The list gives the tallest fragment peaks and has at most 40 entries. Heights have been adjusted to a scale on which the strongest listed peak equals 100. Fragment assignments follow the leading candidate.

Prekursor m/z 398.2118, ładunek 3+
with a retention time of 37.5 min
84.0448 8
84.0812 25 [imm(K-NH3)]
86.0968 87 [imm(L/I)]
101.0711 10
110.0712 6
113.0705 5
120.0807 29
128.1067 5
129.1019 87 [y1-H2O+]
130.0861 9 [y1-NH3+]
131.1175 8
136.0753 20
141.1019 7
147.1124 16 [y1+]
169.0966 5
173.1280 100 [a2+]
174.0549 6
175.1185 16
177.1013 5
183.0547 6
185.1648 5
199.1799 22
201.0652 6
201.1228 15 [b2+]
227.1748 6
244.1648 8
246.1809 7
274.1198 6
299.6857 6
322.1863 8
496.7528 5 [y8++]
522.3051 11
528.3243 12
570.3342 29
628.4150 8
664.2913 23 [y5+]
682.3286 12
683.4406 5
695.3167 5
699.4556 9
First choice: TVSLKPDW(diox)SK (confidence 0.35)
Precursor neutral mass: 1191.614 Da

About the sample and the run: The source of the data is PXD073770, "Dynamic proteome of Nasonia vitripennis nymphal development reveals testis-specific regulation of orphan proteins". The sample was obtained from Nasonia vitripennis. Enzymatic digestion was performed using trypsin. Which instrument? Q Exactive HF.